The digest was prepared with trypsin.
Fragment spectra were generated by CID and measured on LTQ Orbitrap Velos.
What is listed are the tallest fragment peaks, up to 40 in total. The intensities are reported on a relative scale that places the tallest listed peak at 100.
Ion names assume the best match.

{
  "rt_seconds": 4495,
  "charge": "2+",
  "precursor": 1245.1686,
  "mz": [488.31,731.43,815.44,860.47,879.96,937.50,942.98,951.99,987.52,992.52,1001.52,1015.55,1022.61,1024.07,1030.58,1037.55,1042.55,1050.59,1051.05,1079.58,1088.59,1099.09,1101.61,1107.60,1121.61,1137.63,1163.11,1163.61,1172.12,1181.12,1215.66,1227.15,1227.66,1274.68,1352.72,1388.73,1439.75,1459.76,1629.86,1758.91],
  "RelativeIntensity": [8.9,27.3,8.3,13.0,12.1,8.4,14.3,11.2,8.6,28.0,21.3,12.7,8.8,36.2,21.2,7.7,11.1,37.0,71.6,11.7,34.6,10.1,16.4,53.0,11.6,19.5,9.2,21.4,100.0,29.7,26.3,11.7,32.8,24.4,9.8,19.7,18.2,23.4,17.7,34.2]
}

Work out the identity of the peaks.
488.31: y(4), 731.43: y(7) +GSV, 860.47: y(8) +E, 1030.58: y(10) +GL, 1101.61: y(11) +A, 1215.66: y(12) +N, 1352.72: y(13) +H, 1439.75: y(14) +S, 1024.07: y(19)^2, 1088.59: y(20)^2 +E, 937.50: b(8), 1050.59: b(9) +I, 1137.63: b(10) +S, 1274.68: b(11) +H, 1388.73: b(12) +N, 1459.76: b(13) +A, 1629.86: b(15) +GL, 815.44: b(15)^2, 1758.91: b(16) +E, 879.96: b(16)^2, 951.99: b(18)^2 +GS, 1001.52: b(19)^2 +V, 1051.05: b(20)^2 +V, 1107.60: b(21)^2 +L, 1172.12: b(22)^2 +Q[Deamidated], 1015.55: y(19)-17^2, 1079.58: y(20)-18^2, 942.98: b(18)-18^2, 992.52: b(19)-18^2, 1042.55: b(20)-17^2, 1099.09: b(21)-17^2, 1163.11: b(22)-18^2, 1163.61: b(22)-17^2, 1022.61: a(9)

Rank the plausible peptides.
{"ALEEPLRQISHNAGLEGSVVLQ[Deamidated]K": 0.99}